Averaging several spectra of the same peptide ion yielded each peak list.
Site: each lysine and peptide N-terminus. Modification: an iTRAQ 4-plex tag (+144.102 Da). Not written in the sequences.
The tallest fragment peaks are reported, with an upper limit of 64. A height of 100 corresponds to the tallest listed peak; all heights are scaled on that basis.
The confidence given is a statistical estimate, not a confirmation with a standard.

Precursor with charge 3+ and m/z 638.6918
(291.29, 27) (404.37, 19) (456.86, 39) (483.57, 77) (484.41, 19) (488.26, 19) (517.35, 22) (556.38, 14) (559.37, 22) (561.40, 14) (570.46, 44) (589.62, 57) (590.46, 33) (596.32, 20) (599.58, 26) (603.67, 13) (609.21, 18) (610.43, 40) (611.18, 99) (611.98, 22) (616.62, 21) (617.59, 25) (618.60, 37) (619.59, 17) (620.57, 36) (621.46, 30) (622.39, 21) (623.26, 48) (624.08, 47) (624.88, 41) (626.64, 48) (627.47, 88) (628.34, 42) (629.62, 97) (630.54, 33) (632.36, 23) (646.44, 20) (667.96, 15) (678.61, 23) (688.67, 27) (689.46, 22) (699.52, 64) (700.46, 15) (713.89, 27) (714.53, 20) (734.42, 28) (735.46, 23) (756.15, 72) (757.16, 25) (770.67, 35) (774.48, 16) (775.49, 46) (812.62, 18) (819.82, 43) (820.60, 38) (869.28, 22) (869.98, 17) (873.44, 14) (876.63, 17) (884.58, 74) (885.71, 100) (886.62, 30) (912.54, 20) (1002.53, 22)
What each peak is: {"b13++": 756.15, "b12++": 699.52, "y5": 775.49, "b10++": 570.46, "y14++": 819.82, "y13++": 770.67, "y1": 291.29, "y12++": 713.89, "y9++": 599.58, "y11++": 678.61, "b4": 559.37, "y3": 517.35, "b9": 1002.53, "y6": 912.54, "y4": 646.44, "y2": 404.37, "b3": 488.26, "b14++": 812.62, "b7": 774.48, "b10-H2O++": 561.40, "b8": 873.44}
First choice: MVLAASGVEHEELLK, probability 99%
Formula: C79[13C]6H144N20[15N]2O25S
Bonds covered: 13 of 14

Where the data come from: Origin (species): Arabidopsis thaliana. MS2 fragmentation method: CID. Low-resolution MS/MS; allow 0.5 m/z on fragment masses.